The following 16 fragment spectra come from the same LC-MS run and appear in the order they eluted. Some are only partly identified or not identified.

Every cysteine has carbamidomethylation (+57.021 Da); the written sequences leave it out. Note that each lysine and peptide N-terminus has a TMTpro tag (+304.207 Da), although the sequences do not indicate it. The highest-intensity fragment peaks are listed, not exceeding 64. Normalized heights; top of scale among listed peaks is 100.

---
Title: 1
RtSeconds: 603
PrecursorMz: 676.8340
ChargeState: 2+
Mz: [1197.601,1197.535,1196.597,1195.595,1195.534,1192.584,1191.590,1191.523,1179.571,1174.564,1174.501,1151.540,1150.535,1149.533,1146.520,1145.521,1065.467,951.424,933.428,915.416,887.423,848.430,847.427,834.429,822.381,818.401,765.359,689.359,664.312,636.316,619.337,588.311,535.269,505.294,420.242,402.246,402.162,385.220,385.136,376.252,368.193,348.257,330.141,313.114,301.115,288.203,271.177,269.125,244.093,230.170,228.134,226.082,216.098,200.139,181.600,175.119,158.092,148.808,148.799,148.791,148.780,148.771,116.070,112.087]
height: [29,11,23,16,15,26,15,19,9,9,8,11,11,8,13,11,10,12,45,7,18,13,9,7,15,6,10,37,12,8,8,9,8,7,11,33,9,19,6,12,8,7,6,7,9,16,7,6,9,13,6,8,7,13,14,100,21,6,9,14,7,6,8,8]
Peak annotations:
ion	m/z
y1 +R	175.119
y2 +I	288.203
y3 +N	402.246
y5 +GE	588.311
y6 +T	689.359
y7 +E	818.401
y8 +S[Formyl]	933.428
b1 +D	420.242
b2 +S[Formyl]	535.269
b3 +E	664.312
b4 +T	765.359
b5 +G	822.381
b6 +E	951.424
b7 +N	1065.467
y1-NH3	158.092
y2-NH3	271.177
y3-NH3	385.220
y8-H2O	915.416
a3	636.316
internal NI-CO	200.139
internal EN-CO	216.098
internal EN-H2O	226.082
internal NI	228.134
internal EN	244.093
internal GEN	301.115
internal TGEN	402.162
R-NH3 immonium	112.087
Peptide call: DS[Formyl]ETGENIR (highly likely)

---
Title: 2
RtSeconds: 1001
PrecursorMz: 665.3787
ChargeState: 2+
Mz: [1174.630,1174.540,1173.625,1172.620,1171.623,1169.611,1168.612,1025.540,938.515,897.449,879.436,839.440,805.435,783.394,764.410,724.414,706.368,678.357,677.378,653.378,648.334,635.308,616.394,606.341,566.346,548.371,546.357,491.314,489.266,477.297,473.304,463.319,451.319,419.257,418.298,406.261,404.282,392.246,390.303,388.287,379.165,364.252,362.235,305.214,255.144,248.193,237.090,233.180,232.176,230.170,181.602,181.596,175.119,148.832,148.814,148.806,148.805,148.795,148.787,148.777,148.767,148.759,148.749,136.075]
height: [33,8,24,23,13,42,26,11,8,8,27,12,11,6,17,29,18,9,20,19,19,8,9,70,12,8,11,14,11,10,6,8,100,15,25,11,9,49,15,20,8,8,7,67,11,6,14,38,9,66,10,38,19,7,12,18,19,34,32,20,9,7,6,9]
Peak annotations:
ion	m/z
y1 +K	451.319
y2 +D	566.346
y3 +S	653.378
y4 +A	724.414
y5 +D	839.440
y6 +V	938.515
b1 +S	392.246
b2 +V	491.314
b3 +D	606.341
b4 +A	677.378
b5 +S	764.410
b6 +D	879.436
b2-H2O	473.304
a1	364.252
a2	463.319
intact tag	305.214
Peptide call: SVDASDK (almost certain)

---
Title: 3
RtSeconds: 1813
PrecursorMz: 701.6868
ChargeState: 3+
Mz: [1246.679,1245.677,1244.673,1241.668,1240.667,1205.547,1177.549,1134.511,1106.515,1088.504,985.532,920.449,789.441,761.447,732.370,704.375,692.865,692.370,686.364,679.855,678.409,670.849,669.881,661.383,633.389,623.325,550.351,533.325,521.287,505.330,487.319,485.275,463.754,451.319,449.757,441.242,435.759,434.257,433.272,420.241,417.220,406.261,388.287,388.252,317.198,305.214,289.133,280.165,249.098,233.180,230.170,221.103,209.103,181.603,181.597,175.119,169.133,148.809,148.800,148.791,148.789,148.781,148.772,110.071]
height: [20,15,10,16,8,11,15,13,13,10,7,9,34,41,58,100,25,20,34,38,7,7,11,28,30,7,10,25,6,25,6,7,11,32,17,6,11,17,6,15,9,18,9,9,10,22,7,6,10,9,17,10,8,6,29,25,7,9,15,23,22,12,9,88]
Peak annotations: nothing assigned
Peptide call: unidentified

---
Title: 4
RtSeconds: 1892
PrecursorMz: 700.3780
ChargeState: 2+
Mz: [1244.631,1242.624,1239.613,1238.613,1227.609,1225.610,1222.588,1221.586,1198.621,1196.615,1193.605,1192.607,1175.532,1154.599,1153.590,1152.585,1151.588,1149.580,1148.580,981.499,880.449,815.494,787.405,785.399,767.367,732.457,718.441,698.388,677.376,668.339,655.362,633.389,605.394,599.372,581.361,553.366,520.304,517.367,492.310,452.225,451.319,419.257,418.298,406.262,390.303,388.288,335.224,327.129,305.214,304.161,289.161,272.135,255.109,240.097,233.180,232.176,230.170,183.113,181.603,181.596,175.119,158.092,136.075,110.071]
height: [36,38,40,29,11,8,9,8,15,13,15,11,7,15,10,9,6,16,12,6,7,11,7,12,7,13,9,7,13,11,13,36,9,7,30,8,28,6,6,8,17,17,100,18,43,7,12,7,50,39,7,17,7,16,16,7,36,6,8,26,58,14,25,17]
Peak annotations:
ion	m/z
y1 +R	175.119
y2 +N	289.161
y3 +Y	452.225
y6 +VTS[Formyl]	767.367
y7 +I	880.449
y8 +T	981.499
b1 +N	419.257
b2 +T	520.304
b3 +I	633.389
b4 +V	732.457
y1-NH3	158.092
y2-NH3	272.135
b5-H2O	815.494
a2	492.310
a3	605.394
Y immonium	136.075
intact tag	305.214
Peptide call: NTIVTS[Formyl]YNR (more likely than not); NTIVT[Formyl]SYNR (less likely)

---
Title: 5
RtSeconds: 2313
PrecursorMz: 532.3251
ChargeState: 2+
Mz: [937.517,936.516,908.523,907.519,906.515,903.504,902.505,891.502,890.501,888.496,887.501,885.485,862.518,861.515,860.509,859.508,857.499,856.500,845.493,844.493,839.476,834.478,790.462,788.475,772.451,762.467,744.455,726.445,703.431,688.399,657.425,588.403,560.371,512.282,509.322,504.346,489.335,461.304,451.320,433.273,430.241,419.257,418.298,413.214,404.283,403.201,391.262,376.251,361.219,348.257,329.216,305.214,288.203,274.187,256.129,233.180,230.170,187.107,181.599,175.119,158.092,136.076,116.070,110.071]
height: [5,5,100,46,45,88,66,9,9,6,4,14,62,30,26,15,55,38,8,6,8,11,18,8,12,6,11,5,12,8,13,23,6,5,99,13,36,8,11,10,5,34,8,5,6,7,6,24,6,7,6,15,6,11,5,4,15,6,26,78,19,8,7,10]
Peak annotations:
ion	m/z
y1 +R	175.119
y2 +V	274.187
y3 +S	361.219
y6 +LVS[Formyl]	688.399
b1 +A	376.251
b2 +L	489.335
b3 +V	588.403
b4 +S[Formyl]	703.431
b5 +S	790.462
y1-NH3	158.092
b5-H2O	772.451
a1	348.257
a5	762.467
intact tag	305.214
Peptide call: ALVS[Formyl]SVR (more likely than not); ALVSS[Formyl]VR (less likely)

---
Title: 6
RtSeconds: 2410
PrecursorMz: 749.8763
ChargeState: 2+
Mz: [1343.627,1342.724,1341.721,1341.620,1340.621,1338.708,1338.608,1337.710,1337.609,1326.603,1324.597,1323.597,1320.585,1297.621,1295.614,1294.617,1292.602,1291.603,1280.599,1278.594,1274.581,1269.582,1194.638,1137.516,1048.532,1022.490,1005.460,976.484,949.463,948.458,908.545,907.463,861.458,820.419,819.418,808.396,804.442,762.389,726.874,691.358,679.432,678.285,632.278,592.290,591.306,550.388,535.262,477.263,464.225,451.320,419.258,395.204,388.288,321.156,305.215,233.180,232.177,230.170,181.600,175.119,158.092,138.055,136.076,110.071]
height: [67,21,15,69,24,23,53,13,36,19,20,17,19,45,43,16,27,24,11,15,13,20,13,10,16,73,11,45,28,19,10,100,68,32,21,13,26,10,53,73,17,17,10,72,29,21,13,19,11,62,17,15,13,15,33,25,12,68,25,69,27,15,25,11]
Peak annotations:
ion	m/z
y1 +R	175.119
y3 +GY	395.204
y7	808.396
y8 +V	907.463
y9 +D	1022.490
y10 +D	1137.516
b2 +GD	477.263
b3 +D	592.290
b4 +V	691.358
b5 +I	804.442
y1-NH3	158.092
y2-NH3	321.156
y6-NH3	678.285
y9-NH3	1005.460
Y immonium	136.076
intact tag	305.215
Peptide call: GDDVINAS[Formyl]GYR (more likely than not)

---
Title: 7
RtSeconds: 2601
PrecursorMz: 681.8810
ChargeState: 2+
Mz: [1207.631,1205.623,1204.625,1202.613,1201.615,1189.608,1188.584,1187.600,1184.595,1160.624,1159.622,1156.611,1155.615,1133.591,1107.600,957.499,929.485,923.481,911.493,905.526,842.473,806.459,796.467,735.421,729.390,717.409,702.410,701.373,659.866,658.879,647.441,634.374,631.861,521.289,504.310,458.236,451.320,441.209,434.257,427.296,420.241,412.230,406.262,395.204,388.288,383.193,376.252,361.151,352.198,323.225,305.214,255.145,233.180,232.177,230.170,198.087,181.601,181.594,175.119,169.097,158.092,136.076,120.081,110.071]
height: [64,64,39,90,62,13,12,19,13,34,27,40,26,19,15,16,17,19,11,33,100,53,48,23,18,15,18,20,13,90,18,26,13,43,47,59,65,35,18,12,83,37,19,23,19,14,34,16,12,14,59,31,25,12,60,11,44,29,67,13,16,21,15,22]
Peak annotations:
ion	m/z
y1 +R	175.119
y4 +PAS[Formyl]	458.236
y7 +TAV	729.390
y8 +L	842.473
y9 +D	957.499
b1 +T	406.262
b2 +D	521.289
b3 +L	634.374
b4 +T	735.421
b5 +A	806.459
b6 +V	905.526
y1-NH3	158.092
y4-NH3	441.209
b4-H2O	717.409
internal VPAS[Formyl]	383.193
intact tag	305.214
Peptide call: TDLTAVPAS[Formyl]R (highly likely)

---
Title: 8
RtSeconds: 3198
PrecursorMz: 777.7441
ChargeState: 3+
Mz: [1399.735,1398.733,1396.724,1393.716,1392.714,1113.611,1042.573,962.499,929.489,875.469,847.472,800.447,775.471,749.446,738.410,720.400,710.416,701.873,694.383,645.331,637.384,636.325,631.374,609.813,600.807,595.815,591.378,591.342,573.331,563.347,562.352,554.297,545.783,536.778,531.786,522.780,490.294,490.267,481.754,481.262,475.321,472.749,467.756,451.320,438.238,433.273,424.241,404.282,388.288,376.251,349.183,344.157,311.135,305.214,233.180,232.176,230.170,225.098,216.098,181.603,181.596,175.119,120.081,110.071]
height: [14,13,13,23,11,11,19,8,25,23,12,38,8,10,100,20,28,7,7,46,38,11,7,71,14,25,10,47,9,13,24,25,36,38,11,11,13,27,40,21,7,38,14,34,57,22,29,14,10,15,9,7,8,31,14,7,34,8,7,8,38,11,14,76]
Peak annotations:
ion	m/z
y1 +K	451.320
y3 +GT[Formyl]	637.384
y4 +Y	800.447
y5 +E	929.489
y6 +L	1042.573
y7 +A	1113.611
b1 +Q	433.273
b2 +G	490.294
b3 +T	591.342
b4 +F	738.410
b5 +H	875.469
b5^2	438.238
b6 +S	962.499
b6^2	481.754
b7^2 +Q	545.783
b8^2 +Q	609.813
b9^2 +A	645.331
b10^2 +L	701.873
y2-H2O	562.352
b3-H2O	573.331
b4-H2O	720.400
b6-H2O^2	472.749
b7-H2O^2	536.778
b8-H2O^2	600.807
b9-H2O^2	636.325
a3	563.347
a4	710.416
a5	847.472
internal SQ	216.098
internal HS	225.098
internal SQQ	344.157
H immonium	110.071
F immonium	120.081
intact tag	305.214
Peptide call: QGTFHSQQALEYGT[Formyl]K (highly likely)

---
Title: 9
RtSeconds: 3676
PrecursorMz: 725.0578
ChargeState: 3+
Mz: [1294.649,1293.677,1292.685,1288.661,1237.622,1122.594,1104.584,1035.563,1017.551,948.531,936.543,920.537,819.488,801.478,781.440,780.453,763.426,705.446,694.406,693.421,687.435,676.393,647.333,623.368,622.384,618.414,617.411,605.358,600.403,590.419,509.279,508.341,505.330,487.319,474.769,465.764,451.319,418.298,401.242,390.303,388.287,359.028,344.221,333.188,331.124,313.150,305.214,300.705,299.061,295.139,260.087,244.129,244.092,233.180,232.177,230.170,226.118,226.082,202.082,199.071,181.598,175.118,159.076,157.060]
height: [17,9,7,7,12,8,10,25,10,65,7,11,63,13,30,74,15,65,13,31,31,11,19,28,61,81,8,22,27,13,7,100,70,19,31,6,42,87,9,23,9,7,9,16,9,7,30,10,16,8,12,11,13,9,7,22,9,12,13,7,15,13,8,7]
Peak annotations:
ion	m/z
y1 +K	451.319
y2 +G	508.341
y3 +N	622.384
y4 +A	693.421
y5 +S	780.453
y7 +GV	936.543
b1 +I	418.298
b2 +S	505.330
b3 +L	618.414
b4 +S	705.446
b5 +N	819.488
b6 +E	948.531
b7 +S	1035.563
b8 +S	1122.594
b9 +N[Deamidated]	1237.622
b10 +G	1294.649
y3-NH3	605.358
y4-NH3	676.393
y5-NH3	763.426
b2-H2O	487.319
b3-H2O	600.403
b4-H2O	687.435
b5-H2O	801.478
b7-H2O	1017.551
b8-H2O	1104.584
a1	390.303
a3	590.419
a6	920.537
internal SA	159.076
internal SN	202.082
internal NE-H2O	226.082
internal GVS-H2O	226.118
internal NE	244.092
internal GVS	244.129
internal SN[Deamidated]G	260.087
internal SNE	331.124
intact tag	305.214
Peptide call: ISLSNESSN[Deamidated]GVSANGK (highly likely)

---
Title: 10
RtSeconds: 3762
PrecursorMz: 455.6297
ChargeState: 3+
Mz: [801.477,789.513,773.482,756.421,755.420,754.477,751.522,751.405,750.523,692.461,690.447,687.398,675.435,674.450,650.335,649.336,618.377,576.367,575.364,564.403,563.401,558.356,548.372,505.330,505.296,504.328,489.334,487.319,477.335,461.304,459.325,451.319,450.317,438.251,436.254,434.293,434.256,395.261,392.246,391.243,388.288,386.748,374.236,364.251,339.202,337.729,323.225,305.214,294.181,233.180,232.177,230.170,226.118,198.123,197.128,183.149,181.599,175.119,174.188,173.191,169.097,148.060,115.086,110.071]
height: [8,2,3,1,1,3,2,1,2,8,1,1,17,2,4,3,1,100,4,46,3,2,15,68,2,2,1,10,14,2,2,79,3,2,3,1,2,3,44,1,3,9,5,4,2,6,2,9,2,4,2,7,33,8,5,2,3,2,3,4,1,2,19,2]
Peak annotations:
ion	m/z
y1 +K	451.319
y2 +I	564.403
y3 +Q	692.461
y4 +P	789.513
y4^2	395.261
y6^2 +LA	487.319
b1 +S	392.246
b2 +L	505.330
b3 +A	576.367
b5 +PQ	801.477
y1-NH3	434.293
y3-H2O	674.450
y3-NH3	675.435
y4-NH3^2	386.748
b3-H2O	558.356
a1	364.251
a2	477.335
a3	548.372
a5	773.482
internal AP	169.097
internal PQ-CO	198.123
internal PQ	226.118
internal PQI	339.202
intact tag	305.214
Peptide call: SLAPQIK (almost certain)

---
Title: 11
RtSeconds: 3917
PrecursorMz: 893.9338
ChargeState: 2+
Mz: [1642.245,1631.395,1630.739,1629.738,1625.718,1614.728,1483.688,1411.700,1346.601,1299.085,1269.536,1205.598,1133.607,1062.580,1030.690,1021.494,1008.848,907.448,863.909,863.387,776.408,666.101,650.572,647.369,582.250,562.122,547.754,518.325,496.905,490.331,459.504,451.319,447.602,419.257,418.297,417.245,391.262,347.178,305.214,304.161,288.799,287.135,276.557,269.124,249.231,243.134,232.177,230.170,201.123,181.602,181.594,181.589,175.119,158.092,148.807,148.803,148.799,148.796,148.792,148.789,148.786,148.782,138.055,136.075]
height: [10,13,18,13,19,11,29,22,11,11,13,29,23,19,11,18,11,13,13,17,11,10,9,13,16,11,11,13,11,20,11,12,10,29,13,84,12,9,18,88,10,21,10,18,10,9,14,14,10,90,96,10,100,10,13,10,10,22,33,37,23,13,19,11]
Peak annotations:
ion	m/z
y1 +R	175.119
y2 +E	304.161
y3 +I	417.245
y10	1269.536
b1 +N	419.257
b2 +V	518.325
b3 +E	647.369
b4 +T[Formyl]	776.408
b5 +M	907.448
b6 +N	1021.494
y1-NH3	158.092
y2-NH3	287.135
y7-NH3	863.387
a1	391.262
a2	490.331
Y immonium	136.075
intact tag	305.214
Peptide call: NVET[Formyl]MNYADIER (highly likely)

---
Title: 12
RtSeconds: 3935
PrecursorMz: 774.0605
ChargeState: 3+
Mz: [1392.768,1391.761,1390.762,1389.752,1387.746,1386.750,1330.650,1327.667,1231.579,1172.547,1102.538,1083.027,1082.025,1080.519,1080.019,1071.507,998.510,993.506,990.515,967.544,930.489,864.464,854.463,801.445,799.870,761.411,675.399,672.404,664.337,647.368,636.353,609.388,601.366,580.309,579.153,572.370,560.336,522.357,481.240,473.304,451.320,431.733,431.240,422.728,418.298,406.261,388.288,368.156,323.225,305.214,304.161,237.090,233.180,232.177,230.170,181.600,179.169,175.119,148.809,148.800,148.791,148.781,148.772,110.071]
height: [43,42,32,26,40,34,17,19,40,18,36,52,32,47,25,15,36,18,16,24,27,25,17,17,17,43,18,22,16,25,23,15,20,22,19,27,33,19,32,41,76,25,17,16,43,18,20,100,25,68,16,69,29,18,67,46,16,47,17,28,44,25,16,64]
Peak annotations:
ion	m/z
y1 +R	175.119
y2 +E	304.161
y5 +ALL	601.366
y6 +A	672.404
y7 +E	801.445
y8 +E	930.489
y10 +GD	1102.538
y11 +E	1231.579
y12 +V	1330.650
b2 +PA	473.304
b3 +S	560.336
b4 +S	647.368
b5 +N	761.411
b7 +TQ	990.515
intact tag	305.214
Peptide call: PASSNTQVEGDEEAALLER (highly likely)

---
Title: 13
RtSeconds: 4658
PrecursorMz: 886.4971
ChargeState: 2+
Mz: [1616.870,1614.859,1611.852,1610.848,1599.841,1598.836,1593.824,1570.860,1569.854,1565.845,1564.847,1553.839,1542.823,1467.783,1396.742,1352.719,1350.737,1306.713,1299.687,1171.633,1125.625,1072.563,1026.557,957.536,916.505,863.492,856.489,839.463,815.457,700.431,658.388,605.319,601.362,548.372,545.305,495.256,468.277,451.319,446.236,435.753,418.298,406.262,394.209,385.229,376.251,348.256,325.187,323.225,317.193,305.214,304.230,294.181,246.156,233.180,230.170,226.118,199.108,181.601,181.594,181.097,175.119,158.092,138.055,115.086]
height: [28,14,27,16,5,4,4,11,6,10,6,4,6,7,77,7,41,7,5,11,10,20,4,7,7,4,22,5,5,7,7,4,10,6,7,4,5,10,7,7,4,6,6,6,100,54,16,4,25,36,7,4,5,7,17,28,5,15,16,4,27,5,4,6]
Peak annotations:
ion	m/z
y1 +R	175.119
y2 +A	246.156
y3 +A	317.193
y4 +E	446.236
y5 +V	545.305
y6 +L	658.388
y8 +PT	856.489
y9 +T	957.536
y10 +S[Formyl]	1072.563
y11 +V	1171.633
y12 +Q	1299.687
y13 +P	1396.742
b1 +A	376.251
b3 +PQ	601.362
b4 +V	700.431
b5 +S[Formyl]	815.457
b6 +T	916.505
y1-NH3	158.092
y8-NH3	839.463
a1	348.256
internal TP-H2O	181.097
internal TP	199.108
internal PQ	226.118
internal PQV	325.187
intact tag	305.214
Peptide call: APQVS[Formyl]TPTLVEAAR (highly likely)

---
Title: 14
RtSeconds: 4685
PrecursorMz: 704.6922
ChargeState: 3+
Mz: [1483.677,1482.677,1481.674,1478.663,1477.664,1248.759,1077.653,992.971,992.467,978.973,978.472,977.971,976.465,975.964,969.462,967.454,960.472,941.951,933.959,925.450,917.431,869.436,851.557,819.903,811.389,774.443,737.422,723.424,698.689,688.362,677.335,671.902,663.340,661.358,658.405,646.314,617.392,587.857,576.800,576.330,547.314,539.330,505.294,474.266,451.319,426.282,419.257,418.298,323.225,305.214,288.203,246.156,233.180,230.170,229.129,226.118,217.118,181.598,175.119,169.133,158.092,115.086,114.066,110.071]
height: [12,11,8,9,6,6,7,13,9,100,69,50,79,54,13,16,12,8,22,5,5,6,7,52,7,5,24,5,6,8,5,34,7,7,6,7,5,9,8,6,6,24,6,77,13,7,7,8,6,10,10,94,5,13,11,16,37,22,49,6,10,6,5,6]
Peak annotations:
ion	m/z
y1 +R	175.119
y2 +A	246.156
y4 +VE	474.266
y6 +GD	646.314
y9 +NSL	960.472
b1 +N	419.257
b2 +Q	547.314
b3 +N	661.358
b4 +I	774.443
y1-NH3	158.092
y2-NH3	229.129
precursor-H2O^3	698.689
intact tag	305.214
Peptide call: NQNINLENSLGDVEAR with a sodium ion in place of a proton (+21.982 Da); the site is not settled (highly likely)

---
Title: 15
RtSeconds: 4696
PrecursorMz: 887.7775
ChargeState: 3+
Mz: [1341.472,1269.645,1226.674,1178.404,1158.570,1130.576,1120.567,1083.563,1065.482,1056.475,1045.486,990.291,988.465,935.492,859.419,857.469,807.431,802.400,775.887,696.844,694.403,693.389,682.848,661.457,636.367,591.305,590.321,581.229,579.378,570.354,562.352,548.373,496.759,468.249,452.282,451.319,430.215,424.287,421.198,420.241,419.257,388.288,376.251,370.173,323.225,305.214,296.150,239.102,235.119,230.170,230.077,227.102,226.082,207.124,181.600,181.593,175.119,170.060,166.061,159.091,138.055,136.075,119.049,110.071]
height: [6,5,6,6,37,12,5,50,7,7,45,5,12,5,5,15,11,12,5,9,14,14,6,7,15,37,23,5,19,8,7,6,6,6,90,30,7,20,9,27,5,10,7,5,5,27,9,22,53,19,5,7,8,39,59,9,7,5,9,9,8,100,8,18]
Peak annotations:
ion	m/z
y1 +K	451.319
y2 +Q	579.378
y3 +D	694.403
y4 +Y	857.469
y6 +PE	1083.563
y7 +W	1269.645
b1 +N[Deamidated]	420.241
b3 +GN	591.305
b5 +PN	802.400
b6 +G	859.419
b7 +E	988.465
b8 +G	1045.486
b9 +L	1158.570
b11^2 +PH	696.844
y2-NH3	562.352
a9	1130.576
internal PH-CO	207.124
internal PE	227.102
internal PH	235.119
internal PHW	421.198
H immonium	110.071
Y immonium	136.075
W immonium	159.091
intact tag	305.214
Peptide call: N[Deamidated]GNPNGEGLPHWPEYDQK (highly likely); NGNPN[Deamidated]GEGLPHWPEYDQK (less likely); NGN[Deamidated]PNGEGLPHWPEYDQK (less likely)

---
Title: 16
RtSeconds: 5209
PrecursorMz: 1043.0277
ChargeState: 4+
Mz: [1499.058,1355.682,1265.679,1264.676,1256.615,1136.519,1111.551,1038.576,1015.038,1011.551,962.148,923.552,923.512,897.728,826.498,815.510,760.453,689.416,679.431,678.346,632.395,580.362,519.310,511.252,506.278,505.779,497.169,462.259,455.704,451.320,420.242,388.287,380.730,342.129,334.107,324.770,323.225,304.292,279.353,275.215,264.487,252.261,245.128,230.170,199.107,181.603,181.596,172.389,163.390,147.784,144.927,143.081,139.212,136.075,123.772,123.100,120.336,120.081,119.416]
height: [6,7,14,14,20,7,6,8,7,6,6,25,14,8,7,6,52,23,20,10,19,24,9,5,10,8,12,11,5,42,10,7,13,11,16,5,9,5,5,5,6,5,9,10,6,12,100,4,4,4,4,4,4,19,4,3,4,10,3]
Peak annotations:
ion	m/z
y1 +K	451.320
y2 +E	580.362
y3 +V	679.431
y4 +F	826.498
y5 +P	923.552
y6 +D	1038.576
y8 +PE	1264.676
b1 +D	420.242
b2 +V	519.310
b3 +L	632.395
b4 +G	689.416
b5 +A	760.453
b6 +Y	923.512
b9 +SMD	1256.615
b10 +V	1355.682
internal PF	245.128
internal SMD	334.107
internal PED	342.129
internal YSMD	497.169
F immonium	120.081
Y immonium	136.075
y8 iso1	1265.679
Peptide call: DVLGAYSMDVITSTSFGVNVDSLNNPEDPFVEK isolated at M+1 (more likely than not); DVLGAYSMDVITSTSFGVNVDSLN[Deamidated]NPEDPFVEK (less likely); DVLGAYSMDVITSTSFGVN[Deamidated]VDSLNNPEDPFVEK (less likely); DVLGAYSMDVITSTSFGVNVDSLNN[Deamidated]PEDPFVEK (less likely)

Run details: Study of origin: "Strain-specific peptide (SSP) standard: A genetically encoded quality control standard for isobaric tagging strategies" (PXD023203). Taxon: Mus musculus. Sample details: material: liver; mixed channels: liver from 8 mouse strains (129S1/SvImJ, A/J, C57BL/6J, CAST/EiJ, NOD/ShiLtJ, NZO/HlLtJ, PWK/PhJ, WSB/EiJ). The proteins were cleaved with trypsin. Fragment spectra were generated by HCD and measured on Orbitrap Eclipse.